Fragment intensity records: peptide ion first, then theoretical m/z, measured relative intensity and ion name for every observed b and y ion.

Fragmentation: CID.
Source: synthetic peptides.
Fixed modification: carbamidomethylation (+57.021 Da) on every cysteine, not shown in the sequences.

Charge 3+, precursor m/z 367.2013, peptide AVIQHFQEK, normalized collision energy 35
Masse 147.1128 Int. 96 y1+
Masse 171.1128 Int. 1000 b2+
Masse 202.6106 Int. 3 y3++
Masse 275.1608 Int. 21 b5++
Masse 276.1448 Int. 41 y4++
Masse 276.1554 Int. 41 y2+
Masse 284.1969 Int. 66 b3+
Masse 344.6743 Int. 133 y5++
Masse 404.2140 Int. 25 y3+
Masse 408.7036 Int. 230 y6++
Masse 412.2554 Int. 59 b4+
Masse 465.2456 Int. 43 y7++
Masse 477.2456 Int. 124 b8++
Masse 514.7798 Int. 324 y8++
Masse 549.3143 Int. 9 b5+
Masse 551.2824 Int. 35 y4+
Masse 688.3413 Int. 151 y5+
Masse 696.3828 Int. 3 b6+
Masse 816.3999 Int. 1 y6+
Masse 824.4413 Int. 4 b7+

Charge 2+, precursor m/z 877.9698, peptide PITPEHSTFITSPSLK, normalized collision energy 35
Masse 260.1969 Int. 11 y2+
Masse 312.1918 Int. 92 b3+
Masse 347.2289 Int. 9 y3+
Masse 409.2445 Int. 7 b4+
Masse 432.2165 Int. 4 b8++
Masse 444.2816 Int. 156 y4+
Masse 497.2844 Int. 11 y9++
Masse 531.3137 Int. 92 y5+
Masse 538.2871 Int. 46 b5+
Masse 562.2928 Int. 14 b10++
Masse 609.3299 Int. 129 y11++
Masse 632.3614 Int. 140 y6+
Masse 656.3326 Int. 19 b12++
Masse 673.8512 Int. 66 y12++
Masse 675.3461 Int. 88 b6+
Masse 722.3776 Int. 877 y13++
Masse 745.4454 Int. 152 y7+
Masse 748.3750 Int. 50 b14++
Masse 762.3781 Int. 27 b7+
Masse 772.9014 Int. 1000 y14++
Masse 804.9171 Int. 43 b15++
Masse 829.4434 Int. 55 y15++
Masse 863.4258 Int. 41 b8+
Masse 892.5139 Int. 104 y8+
Masse 993.5615 Int. 141 y9+
Masse 1010.4942 Int. 46 b9+
Masse 1080.5935 Int. 265 y10+
Masse 1123.5782 Int. 118 b10+
Masse 1217.6525 Int. 183 y11+
Masse 1224.6259 Int. 76 b11+
Masse 1311.6580 Int. 106 b12+
Masse 1346.6951 Int. 29 y12+
Masse 1408.7107 Int. 6 b13+
Masse 1443.7478 Int. 500 y13+
Masse 1495.7427 Int. 21 b14+
Masse 1544.7955 Int. 56 y14+
Masse 1608.8268 Int. 27 b15+
Masse 1657.8795 Int. 5 y15+

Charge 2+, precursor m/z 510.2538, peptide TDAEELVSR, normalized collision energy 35
Masse 175.1190 Int. 54 y1+
Masse 217.0819 Int. 477 b2+
Masse 237.6554 Int. 1 y4++
Masse 262.1510 Int. 501 y2+
Masse 288.1190 Int. 181 b3+
Masse 302.1767 Int. 2 y5++
Masse 361.2194 Int. 505 y3+
Masse 366.6980 Int. 2 y6++
Masse 402.2165 Int. 78 y7++
Masse 417.1616 Int. 234 b4+
Masse 459.7300 Int. 13 y8++
Masse 474.3035 Int. 479 y4+
Masse 546.2042 Int. 167 b5+
Masse 603.3461 Int. 725 y5+
Masse 659.2883 Int. 240 b6+
Masse 732.3887 Int. 457 y6+
Masse 758.3567 Int. 293 b7+
Masse 803.4258 Int. 1000 y7+
Masse 845.3887 Int. 48 b8+
Masse 918.4527 Int. 39 y8+

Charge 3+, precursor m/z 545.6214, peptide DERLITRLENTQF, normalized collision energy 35
Masse 166.0863 Int. 137 y1+
Masse 201.0926 Int. 5 b3++
Masse 245.0768 Int. 3 b2+
Masse 294.1448 Int. 22 y2+
Masse 314.1767 Int. 8 b5++
Masse 395.1925 Int. 25 y3+
Masse 401.1779 Int. 2 b3+
Masse 454.2352 Int. 47 y7++
Masse 499.2931 Int. 35 b8++
Masse 504.7591 Int. 66 y8++
Masse 509.2354 Int. 18 y4+
Masse 514.2620 Int. 13 b4+
Masse 561.3011 Int. 1 y9++
Masse 563.8144 Int. 127 b9++
Masse 620.8359 Int. 192 b10++
Masse 627.3461 Int. 25 b5+
Masse 638.2780 Int. 4 y5+
Masse 671.3597 Int. 219 b11++
Masse 695.8937 Int. 2 y11++
Masse 735.3890 Int. 1000 b12++
Masse 751.3621 Int. 7 y6+
Masse 760.4150 Int. 2 y12++
Masse 884.4948 Int. 1 b7+
Masse 907.4632 Int. 3 y7+
Masse 997.5789 Int. 1 b8+
Masse 1008.5109 Int. 1 y8+
Masse 1126.6215 Int. 1 b9+
Masse 1240.6644 Int. 1 b10+